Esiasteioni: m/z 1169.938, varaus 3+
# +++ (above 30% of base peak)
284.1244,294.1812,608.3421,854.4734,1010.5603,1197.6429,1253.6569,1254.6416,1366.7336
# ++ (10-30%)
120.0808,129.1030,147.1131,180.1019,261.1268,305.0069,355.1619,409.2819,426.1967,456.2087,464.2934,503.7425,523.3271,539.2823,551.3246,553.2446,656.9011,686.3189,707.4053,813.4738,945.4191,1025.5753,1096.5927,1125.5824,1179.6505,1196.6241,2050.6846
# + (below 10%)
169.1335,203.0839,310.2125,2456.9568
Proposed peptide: LPVVNFAAGGVATPADAALM[Oxidation]MQLGADGVFVGSGIFK (confidence 50%); else LPVVNFAAGGVATPADAALMM[Oxidation]QLGADGVFVGSGIFK (confidence 40%)
The peaks do not settle the modification site.
Protein's organism: Bacillus subtilis; Precursor neutral mass: 3506.792 Da
Explained peaks (best match): [(120.08, "imm F"), (129.10, "y1-H2O"), (147.11, "y1"), (261.13, "internal LM[Oxidation]"), (284.12, "internal PAD"), (294.18, "y2"), (310.21, "b3"), (355.16, "internal PADA"), (409.28, "b4"), (426.20, "internal PADAA"), (464.29, "y4"), (523.33, "b5"), (539.28, "internal PADAAL"), (551.32, "y5"), (608.34, "y6"), (707.41, "y7"), (854.47, "y8"), (1010.56, "y10"), (1025.58, "b11"), (1125.58, "y11"), (1179.65, "b13-H2O"), (1196.62, "y12"), (1197.64, "b13"), (1253.66, "y13"), (1366.73, "y14")]

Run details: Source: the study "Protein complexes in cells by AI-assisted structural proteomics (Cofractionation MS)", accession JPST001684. organism=Bacillus subtilis subsp. subtilis str. 168. The sample: strain: 168. Protease for the digest: trypsin. Note that the instrument was Q Exactive.